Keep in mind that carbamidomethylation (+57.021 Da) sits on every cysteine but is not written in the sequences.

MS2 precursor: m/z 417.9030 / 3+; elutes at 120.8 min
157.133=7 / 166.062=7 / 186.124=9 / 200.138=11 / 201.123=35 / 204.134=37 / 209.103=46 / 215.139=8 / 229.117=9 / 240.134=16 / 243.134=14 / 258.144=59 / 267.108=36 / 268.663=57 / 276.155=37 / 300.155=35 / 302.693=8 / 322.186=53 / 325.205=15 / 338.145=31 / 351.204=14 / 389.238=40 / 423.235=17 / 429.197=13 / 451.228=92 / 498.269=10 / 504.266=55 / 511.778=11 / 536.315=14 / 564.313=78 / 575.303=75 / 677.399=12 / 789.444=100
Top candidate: LAHELLADLEK
Confidence: near certain
Modified residues: none; Error: +0.1 ppm; Share of listed intensity explained: 72%; Taxon: Pseudomonas aeruginosa
Labelled peaks: 276.16 y2, 389.24 y3, 504.27 y4, 575.30 y5, 322.19 b3, 451.23 b4, 564.31 b5, 677.40 b6, 258.14 y2-H2O, 157.13 a2, 423.24 a4, 536.32 a5, 201.12 internal DL-CO, 209.10 internal AH, 215.14 internal EL-CO, 229.12 internal DL, 243.13 internal EL, 267.11 internal HE, 300.16 internal LAD, 338.15 internal AHE, 429.20 internal ADLE

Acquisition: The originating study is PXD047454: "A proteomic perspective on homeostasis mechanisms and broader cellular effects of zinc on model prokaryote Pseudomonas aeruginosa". Derived from Pseudomonas aeruginosa PAO1. Sample conditions: material: cells; medium: M9 minimal medium; time: 16 h (mid-log phase). Peptides were produced with trypsin as the protease. The data come from Q Exactive.